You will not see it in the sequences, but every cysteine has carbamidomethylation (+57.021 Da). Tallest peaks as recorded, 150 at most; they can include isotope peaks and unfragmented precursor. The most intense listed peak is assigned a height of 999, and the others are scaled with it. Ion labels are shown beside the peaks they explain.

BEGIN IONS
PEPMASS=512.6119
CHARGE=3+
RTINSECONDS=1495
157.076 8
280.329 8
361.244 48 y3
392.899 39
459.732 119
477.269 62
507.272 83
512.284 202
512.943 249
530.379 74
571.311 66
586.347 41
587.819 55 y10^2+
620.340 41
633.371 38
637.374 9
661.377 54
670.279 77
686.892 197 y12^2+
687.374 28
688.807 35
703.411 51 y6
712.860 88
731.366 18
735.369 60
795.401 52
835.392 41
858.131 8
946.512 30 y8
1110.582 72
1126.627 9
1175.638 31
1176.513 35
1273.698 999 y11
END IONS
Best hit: YVVDIDKNIDITK, 0.99
Chemical formula: C69H114N16O23; Calculated monoisotopic mass: 1534.8243 Da; Share of listed intensity explained: 46%; Bond coverage: 6 of 12; Precursor neutral mass: 1534.814 Da

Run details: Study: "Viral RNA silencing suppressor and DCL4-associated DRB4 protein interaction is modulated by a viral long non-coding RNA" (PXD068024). Origin (species): Nicotiana benthamiana. Conditions of this sample: material: leaf; treatment: TurboID-EYFP-p14 (bait); extract: streptavidin enrichment of biotinylated proteins; dose: 200 µM biotin; time: 40 h post-infiltration plus 6 h biotin; method: timsTOF Pro 2, DDA. Enzyme used for proteolysis: trypsin.